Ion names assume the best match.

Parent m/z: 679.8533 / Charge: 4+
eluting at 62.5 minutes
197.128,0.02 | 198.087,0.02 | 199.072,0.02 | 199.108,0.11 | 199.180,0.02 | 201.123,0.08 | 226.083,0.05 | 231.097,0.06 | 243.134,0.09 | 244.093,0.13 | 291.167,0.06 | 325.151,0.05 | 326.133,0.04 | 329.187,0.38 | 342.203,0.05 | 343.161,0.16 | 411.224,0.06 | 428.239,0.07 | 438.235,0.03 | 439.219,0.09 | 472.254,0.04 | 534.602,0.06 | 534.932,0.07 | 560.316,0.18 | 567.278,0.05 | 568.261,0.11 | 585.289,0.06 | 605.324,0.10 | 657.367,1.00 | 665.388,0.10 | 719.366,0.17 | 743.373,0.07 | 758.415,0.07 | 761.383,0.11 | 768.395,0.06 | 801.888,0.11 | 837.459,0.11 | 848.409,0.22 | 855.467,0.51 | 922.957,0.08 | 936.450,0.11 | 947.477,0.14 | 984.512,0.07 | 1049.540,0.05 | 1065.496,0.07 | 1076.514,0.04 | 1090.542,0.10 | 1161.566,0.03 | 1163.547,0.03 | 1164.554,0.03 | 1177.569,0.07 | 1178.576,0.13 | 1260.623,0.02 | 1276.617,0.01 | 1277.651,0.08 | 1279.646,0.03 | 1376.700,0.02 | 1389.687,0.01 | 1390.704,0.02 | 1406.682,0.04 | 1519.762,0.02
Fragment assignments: 560.316 is y5, 657.367 is y6, 329.187 is y6++, 758.415 is y7, 855.467 is y8, 428.239 is y8++, 984.512 is y9, 244.093 is b2, 343.161 is b3, 585.289 is b5, 837.459 is y8-H2O, 226.083 is b2-H2O, 325.151 is b3-H2O, 326.133 is b3-NH3, 438.235 is b4-H2O, 439.219 is b4-NH3, 567.278 is b5-H2O, 568.261 is b5-NH3, 801.888 is b14-NH3++, 922.957 is b16-NH3++, 199.108 is internal PT, 243.134 is internal IE, 342.203 is internal VIE
Call: QDVIEVIEKAHNNELEPTPGNTLR - strong, 90%
Chemical formula: C116H190N34O41
Calculated mass: 2715.3828 Da
Precursor mass error: +0.5 ppm
Bond coverage: 8 of 23
Source protein: DNA-directed RNA polymerase II subunit RPB1 (Polr2a, P08775)
Position in protein: 711-734
Neutral mass: 2715.384 Da
Order not fixed by the main ion series: Q1-D2, I4-E5, V6-L15, G20-R24
Likely interfering peptide: EKGADFLVTEVENGGSLGSK, charge 3, m/z 679.68; its peaks: 291.167 is y3, 605.324 is y7, 719.366 is y8, 761.383 is b7, 848.409 is y9, 947.477 is y10, 1076.514 is y11, 1090.542 is b10, 1177.569 is y12

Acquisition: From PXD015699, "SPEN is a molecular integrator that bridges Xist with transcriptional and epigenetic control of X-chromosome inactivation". Sample species: Mus musculus. Conditions of this sample: material: nuclear extract; extract: GFP-trap immunoprecipitate. The protease used was trypsin. Fragmentation: HCD; instrument: Q Exactive HF-X.